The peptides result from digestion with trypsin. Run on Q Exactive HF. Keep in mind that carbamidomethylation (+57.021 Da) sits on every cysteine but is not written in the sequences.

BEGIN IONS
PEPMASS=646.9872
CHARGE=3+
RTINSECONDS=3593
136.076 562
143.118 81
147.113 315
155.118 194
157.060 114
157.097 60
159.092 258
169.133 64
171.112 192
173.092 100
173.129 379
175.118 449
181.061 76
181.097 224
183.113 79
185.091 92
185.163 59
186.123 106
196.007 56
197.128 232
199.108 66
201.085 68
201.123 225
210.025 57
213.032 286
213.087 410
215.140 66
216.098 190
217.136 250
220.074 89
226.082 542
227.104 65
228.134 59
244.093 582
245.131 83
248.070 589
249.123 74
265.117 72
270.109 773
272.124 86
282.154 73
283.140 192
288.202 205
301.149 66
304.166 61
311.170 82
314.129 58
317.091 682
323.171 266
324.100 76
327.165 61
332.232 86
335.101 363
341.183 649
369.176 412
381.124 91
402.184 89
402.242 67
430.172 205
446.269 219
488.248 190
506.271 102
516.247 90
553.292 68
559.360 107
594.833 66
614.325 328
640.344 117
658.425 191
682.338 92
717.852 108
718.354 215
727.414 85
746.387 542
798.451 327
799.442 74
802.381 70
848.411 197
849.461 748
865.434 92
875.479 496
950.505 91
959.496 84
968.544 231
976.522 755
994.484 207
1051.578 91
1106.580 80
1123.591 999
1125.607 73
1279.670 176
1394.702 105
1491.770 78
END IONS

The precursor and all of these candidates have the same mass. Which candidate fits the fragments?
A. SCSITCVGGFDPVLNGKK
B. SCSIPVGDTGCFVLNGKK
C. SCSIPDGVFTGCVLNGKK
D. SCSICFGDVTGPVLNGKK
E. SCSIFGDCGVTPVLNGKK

Candidate C. Matched b and y ions by option: 9 for A, 11 for B, 15 for C, 9 for D and 9 for E.

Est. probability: 99%
Peak assignments:
1123.591	y10
270.109	int. PDG
976.522	y9
317.091	b3-H2O
248.070	b2
746.387	y14++
875.479	y8
369.176	int. PDGV
335.101	b3
147.113	y1
446.269	y4
430.172	b4-H2O
658.425	y6
1279.670	y12
640.344	y12++
559.360	y5
1394.702	y13
516.247	int. PDGVF
220.074	a2
272.124	int. DGV
332.232	y3
959.496	y9-NH3
1106.580	y10-NH3
1491.770	y14
553.292	y10-H2O++
304.166	int. GVF